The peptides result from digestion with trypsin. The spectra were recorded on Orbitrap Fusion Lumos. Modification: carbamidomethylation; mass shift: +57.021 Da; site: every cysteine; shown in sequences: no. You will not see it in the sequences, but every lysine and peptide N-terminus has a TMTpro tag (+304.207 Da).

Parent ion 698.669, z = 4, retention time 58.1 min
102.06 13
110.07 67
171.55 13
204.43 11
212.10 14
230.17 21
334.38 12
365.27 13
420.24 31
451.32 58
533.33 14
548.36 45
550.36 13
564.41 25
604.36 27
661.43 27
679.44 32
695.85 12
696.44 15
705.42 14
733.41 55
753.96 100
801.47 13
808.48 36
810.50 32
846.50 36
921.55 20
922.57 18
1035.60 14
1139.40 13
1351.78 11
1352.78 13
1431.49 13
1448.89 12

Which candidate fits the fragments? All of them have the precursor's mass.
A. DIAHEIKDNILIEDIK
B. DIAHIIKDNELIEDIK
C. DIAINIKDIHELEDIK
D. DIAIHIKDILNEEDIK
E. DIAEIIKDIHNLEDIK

E, sequence DIAEIIKDIHNLEDIK. Ion matches (b and y): 8 for A, 8 for B, 8 for C, 7 for D and 14 for E.

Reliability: 0.99
Fragment assignments:
753.96	b8++
110.07	immonium H
451.32	y1
733.41	b4
846.50	b5
808.48	y4
679.44	y3
810.50	b9++
420.24	b1
661.43	y3-H2O
604.36	b3
564.41	y2
921.55	y5
696.44	b7++
533.33	b2
1035.60	y6
102.06	immonium E